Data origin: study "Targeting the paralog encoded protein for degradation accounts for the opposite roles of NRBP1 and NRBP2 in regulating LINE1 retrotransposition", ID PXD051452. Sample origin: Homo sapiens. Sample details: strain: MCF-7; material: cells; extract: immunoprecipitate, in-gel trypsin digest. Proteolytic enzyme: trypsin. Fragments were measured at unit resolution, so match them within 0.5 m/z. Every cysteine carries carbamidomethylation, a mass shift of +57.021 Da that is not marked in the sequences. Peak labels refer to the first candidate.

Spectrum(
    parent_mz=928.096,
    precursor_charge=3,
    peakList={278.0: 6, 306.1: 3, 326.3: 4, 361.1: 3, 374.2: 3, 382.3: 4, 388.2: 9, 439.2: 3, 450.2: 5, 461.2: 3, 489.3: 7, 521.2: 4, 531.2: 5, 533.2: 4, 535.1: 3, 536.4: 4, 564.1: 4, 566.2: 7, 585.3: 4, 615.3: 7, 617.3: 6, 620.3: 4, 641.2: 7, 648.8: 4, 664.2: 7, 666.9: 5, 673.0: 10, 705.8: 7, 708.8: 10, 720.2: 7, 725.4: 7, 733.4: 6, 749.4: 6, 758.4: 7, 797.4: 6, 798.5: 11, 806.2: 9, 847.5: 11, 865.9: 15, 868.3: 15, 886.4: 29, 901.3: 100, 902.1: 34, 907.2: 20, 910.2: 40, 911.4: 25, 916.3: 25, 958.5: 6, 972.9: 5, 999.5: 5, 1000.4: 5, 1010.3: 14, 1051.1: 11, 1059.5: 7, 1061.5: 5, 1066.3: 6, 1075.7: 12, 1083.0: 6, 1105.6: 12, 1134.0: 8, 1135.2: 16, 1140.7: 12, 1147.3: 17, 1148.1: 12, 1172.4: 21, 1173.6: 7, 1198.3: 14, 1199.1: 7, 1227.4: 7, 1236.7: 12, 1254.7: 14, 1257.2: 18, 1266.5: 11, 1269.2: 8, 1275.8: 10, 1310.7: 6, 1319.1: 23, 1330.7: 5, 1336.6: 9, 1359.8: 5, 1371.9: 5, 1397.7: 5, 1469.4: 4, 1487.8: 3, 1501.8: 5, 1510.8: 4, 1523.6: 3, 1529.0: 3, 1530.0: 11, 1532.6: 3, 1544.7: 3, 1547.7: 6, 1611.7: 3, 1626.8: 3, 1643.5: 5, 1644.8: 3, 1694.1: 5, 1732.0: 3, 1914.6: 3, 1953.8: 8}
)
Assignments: {"382.3": "b3", "388.2": "y3", "489.3": "y4", "536.4": "b5-H2O", "673.0": "b12^2", "798.5": "b7", "806.2": "y15^2", "865.9": "b16^2", "1010.3": "b19^2", "1059.5": "b9", "1147.3": "b21^2", "1172.4": "b10", "1173.6": "b10 iso1", "1198.3": "b22^2", "1236.7": "y11-H2O", "1254.7": "y11", "1397.7": "b13-H2O", "1510.8": "b14-H2O", "1529.0": "b14", "1626.8": "b15-NH3"}
Top hit: [Delta:H(2)C(2)]-LLEDGEDFNLGDALDSSNSM[Oxidation]QTIQK, possible
Neutral mass: 2781.266 Da